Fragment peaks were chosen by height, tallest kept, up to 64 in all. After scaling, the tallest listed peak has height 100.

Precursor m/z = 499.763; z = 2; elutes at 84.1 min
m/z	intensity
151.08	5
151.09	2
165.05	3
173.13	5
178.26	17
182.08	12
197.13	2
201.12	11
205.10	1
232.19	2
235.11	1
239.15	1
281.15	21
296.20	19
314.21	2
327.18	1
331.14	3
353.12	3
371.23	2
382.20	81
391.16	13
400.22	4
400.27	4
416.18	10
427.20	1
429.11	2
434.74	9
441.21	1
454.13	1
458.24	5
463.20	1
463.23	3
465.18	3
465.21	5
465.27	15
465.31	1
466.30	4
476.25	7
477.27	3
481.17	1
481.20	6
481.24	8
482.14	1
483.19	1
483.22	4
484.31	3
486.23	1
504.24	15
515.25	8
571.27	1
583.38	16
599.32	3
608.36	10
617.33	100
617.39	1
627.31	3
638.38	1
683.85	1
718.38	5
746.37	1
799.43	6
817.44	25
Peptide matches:
* GFADIITVY - very strong
Molecular formula: C48H71N9O14 | Calculated monoisotopic mass: 997.5120 Da | Explained intensity: 66% | Cleavages seen: 6 of 8 | Species: Homo sapiens | Measured neutral mass: 997.511 Da | Order taken from the database: G1-F2, A3-D4
Matched peaks: {"182.08": "y1", "281.15": "y2", "382.20": "y3", "608.36": "y5", "205.10": "b2", "391.16": "b4", "504.24": "b5", "617.33": "b6", "718.38": "b7", "817.44": "b8", "477.27": "y4-18", "486.23": "b5-18", "599.32": "b6-18", "799.43": "b8-18", "476.25": "a5", "173.13": "internal TV-28", "201.12": "internal TV", "296.20": "internal ITV-18", "314.21": "internal ITV"}

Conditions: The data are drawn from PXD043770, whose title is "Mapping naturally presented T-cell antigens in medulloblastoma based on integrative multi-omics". The sample was taken from Homo sapiens. Recorded for this sample: material: brain tumor tissue; clinical group: medulloblastoma; extract: HLA class I immunoprecipitation (W6/32). The spectra come from peptides that were not subjected to protease digestion. The measurements used Orbitrap Fusion Lumos as the mass spectrometer and CID for fragmentation.